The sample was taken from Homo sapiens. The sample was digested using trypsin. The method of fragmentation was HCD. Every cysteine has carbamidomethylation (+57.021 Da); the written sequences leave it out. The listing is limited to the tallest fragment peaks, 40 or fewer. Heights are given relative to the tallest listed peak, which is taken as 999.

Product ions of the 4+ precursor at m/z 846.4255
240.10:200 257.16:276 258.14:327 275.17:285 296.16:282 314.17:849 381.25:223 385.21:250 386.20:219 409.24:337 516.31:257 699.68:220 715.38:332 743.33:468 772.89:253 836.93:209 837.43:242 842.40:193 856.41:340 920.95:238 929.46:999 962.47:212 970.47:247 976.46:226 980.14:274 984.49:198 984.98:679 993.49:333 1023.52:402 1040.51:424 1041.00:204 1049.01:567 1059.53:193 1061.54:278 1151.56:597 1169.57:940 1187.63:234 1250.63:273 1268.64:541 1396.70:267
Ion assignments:
257.16  y2-H2O
258.14  y2-NH3
275.17  y2
296.16  b3-H2O
314.17  b3
386.20  y3-NH3
409.24  b4-H2O
516.31  y4
715.38  y11++
772.89  y12++
836.93  y13++
837.43  y13++ iso1
920.95  y15-NH3++
929.46  y15++
984.49  y16-H2O++
984.98  y16-NH3++
993.49  y16++
1023.52  y25+++
1049.01  y17-NH3++
1059.53  y8
1151.56  b10-H2O
1169.57  b10
1187.63  y9
1250.63  b11-H2O
1268.64  b11
1396.70  b12
ID: EALLAQREEEVQQGQQDLEKEREELQQK at M+1
Match probability: 0.90
Modified residues: none
Chemical formula: C140H233N43O54
Calculated mass: 3380.6808 Da
Backbone bonds with an ion: 12 of 27
Source protein: A-kinase anchor protein 13 (AKAP13, Q12802)
Protein positions: 2616-2643
Taxon: Homo sapiens
Observed mass: 3381.673 Da (M+1 peak)
Order taken from the database: E1-L3, L4-E10, G14-Q15, L18-E19, E21-E24, L25-Q26, Q27-K28